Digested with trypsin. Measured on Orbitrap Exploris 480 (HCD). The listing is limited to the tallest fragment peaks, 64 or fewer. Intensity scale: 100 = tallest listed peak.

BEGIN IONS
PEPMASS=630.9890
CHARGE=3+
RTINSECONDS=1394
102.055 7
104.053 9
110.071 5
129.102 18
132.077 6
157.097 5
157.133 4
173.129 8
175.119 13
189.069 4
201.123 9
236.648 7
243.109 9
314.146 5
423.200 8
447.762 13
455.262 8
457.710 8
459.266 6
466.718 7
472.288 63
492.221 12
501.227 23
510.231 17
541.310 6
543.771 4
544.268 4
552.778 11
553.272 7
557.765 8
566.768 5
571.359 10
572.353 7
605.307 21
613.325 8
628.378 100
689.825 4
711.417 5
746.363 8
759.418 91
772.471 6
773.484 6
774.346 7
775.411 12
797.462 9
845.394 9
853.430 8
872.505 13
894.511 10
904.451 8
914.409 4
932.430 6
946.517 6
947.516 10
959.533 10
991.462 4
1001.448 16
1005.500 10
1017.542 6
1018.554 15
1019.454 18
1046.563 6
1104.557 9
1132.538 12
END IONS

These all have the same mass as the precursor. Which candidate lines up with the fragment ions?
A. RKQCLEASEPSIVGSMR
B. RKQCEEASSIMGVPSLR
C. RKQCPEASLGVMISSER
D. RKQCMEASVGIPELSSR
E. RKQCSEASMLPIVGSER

B

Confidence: confident, 99%
Annotated peaks:
102.06,E immonium
104.05,M immonium
129.10,int(GV-CO)
157.10,int(GV)
173.13,int(SI-CO)
175.12,y1+
189.07,int(MG)
201.12,int(SI)
236.65,y4++
423.20,b7++
455.26,y4-NH3+
457.71,b8-H2O++
466.72,b8++
472.29,y4+
501.23,b9-H2O++
510.23,b9++
557.77,b10-H2O++
566.77,b10++
571.36,y5+
628.38,y6+
746.36,a6+
759.42,y7+
774.35,b6+
845.39,b7+
872.51,y8+
914.41,b8-H2O+
932.43,b8+
959.53,y9+
991.46,a9+
1001.45,b9-H2O+
1019.45,b9+
1046.56,y10+
1132.54,b10+